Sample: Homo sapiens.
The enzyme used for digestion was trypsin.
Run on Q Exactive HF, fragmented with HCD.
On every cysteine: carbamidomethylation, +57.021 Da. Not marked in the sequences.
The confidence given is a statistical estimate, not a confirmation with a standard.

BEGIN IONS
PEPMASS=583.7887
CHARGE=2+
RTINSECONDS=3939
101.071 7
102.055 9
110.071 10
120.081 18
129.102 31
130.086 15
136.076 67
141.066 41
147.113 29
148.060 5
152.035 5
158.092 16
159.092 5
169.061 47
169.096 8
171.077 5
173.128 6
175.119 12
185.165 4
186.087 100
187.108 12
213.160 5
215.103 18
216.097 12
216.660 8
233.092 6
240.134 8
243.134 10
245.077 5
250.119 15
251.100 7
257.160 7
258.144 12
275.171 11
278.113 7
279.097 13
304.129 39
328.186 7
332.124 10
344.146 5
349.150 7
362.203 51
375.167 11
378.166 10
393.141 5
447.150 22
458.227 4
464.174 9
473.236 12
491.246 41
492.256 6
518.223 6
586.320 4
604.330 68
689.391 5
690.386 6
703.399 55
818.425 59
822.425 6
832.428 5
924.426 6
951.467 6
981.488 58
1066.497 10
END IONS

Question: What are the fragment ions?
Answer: 147.11 = y1; 275.17 = y2; 362.20 = y3; 491.25 = y4; 604.33 = y5; 703.40 = y6; 818.43 = y7; 981.49 = y8; 186.09 = b2; 349.15 = b3; 464.17 = b4; 129.10 = y1-H2O; 130.09 = y1-NH3; 257.16 = y2-H2O; 258.14 = y2-NH3; 473.24 = y4-H2O; 586.32 = y5-H2O; 169.06 = b2-NH3; 332.12 = b3-NH3; 447.15 = b4-NH3; 158.09 = a2; 185.17 = VL-CO internal; 187.11 = DV-CO internal; 213.16 = VL internal; 215.10 = DV internal; 216.10 = SQ internal; 243.13 = LE internal; 250.12 = NY-CO internal; 251.10 = YD-CO internal; 278.11 = NY internal; 279.10 = YD internal; 328.19 = DVL internal; 378.17 = YDV internal; 393.14 = NYD internal; 458.23 = LESQ internal; 101.07 = immonium Q; 102.06 = immonium E; 136.08 = immonium Y

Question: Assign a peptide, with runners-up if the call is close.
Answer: ANYDVLESQK [high]